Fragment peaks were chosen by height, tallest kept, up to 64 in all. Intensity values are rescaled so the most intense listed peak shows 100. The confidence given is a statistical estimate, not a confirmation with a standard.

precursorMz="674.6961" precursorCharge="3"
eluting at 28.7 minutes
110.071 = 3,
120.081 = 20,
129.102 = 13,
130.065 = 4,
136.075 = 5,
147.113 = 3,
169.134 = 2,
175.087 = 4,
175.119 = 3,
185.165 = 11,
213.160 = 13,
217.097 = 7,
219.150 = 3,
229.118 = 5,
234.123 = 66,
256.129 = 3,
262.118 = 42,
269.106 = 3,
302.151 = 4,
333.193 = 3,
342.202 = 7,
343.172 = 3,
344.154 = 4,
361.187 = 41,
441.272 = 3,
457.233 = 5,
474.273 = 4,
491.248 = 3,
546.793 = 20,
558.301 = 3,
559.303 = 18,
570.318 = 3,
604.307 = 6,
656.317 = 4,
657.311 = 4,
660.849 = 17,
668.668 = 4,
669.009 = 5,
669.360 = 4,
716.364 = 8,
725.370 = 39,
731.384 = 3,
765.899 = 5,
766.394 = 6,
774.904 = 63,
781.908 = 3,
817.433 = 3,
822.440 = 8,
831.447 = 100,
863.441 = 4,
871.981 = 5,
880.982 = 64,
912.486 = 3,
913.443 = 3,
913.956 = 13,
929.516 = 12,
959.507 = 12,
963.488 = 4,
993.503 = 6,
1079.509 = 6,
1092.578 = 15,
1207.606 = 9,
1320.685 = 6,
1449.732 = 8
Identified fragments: imm F 120.08, y1-H2O 129.10, imm Y 136.08, y1 147.11, int. VL-CO 185.17, int. VL 213.16, int. VE 229.12, a2 234.12, b2 262.12, a3 333.19, int. LVE 342.20, b3 361.19, int. VLVE 441.27, int. VELD 457.23, b4 474.27, y4 491.25, y9++ 546.79, y10++ 604.31, y11++ 660.85, y12-H2O++ 716.36, y12++ 725.37, y13-H2O++ 765.90, y13-NH3++ 766.39, y13++ 774.90, y14++ 831.45, y15-H2O++ 871.98, y15++ 880.98, b8-H2O 912.49, y8 929.52, y9 1092.58, y10 1207.61, y11 1320.69, y12 1449.73
Possible sequences: {"NFVLVELDYPRGKEQSK": 0.99}
PTMs: none
Chemical formula: C91H144N24O28
Calculated monoisotopic mass: 2021.0582 Da
Mass error: +4.1 ppm
Species: Akkermansia muciniphila
Stretches of unproven order: N1-F2, P10-K13, E14-S16

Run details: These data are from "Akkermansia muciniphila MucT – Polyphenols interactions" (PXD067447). Sample source (organism): Akkermansia muciniphila ATCC BAA-835. Sample conditions: strain: MucT (ATCC BAA-835); material: cells; medium: basal medium; treatment: vehicle control; time: 21 h. Peptides were generated by digestion with trypsin. Precursors were fragmented using HCD; instrument: Orbitrap Exploris 480.